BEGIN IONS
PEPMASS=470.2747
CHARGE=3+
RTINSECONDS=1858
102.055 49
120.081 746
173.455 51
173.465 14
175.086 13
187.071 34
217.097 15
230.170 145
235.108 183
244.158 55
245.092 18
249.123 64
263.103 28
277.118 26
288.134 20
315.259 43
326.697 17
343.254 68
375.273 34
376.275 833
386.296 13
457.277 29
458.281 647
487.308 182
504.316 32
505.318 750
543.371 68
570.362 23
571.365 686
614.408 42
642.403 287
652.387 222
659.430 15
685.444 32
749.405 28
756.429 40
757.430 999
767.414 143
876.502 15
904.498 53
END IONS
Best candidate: (tmt)-IDLADFEK(tmt), probability 0.99
Modified residues: a TMT 6/10/11-plex tag on the N-terminus and a TMT 6/10/11-plex tag on K8 | Chemical formula: C59[13C]8H107N11[15N]2O19 | Mass error: +0.5 ppm | Share of listed intensity explained: 95% | Cleavages seen: 7 of 7 | Organism: Homo sapiens | Order not shown by the fragments: none
Assignments:
- Imm-E, 102.055
- Imm-F, 120.081
- internal AD, 187.071
- cleaved tag, 230.170
- internal DF-CO, 235.108
- y2-H2O(2+), 244.158
- internal FE-CO, 249.123
- internal DF, 263.103
- internal FE, 277.118
- a1, 315.259
- y3(2+), 326.697
- b1, 343.254
- y1, 376.275
- b2, 458.281
- y2-H2O, 487.308
- y2, 505.318
- a3, 543.371
- b3, 571.365
- a4, 614.408
- b4, 642.403
- y3, 652.387
- y4-H2O, 749.405
- b5, 757.430
- y4, 767.414
- a6, 876.502
- b6, 904.498

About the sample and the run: This sample is of Homo sapiens origin. Experimental condition: material: sperm from semen; clinical group: normal. Peptides were generated by digestion with trypsin. The instrument in this experiment was Orbitrap Fusion; ions were fragmented by HCD.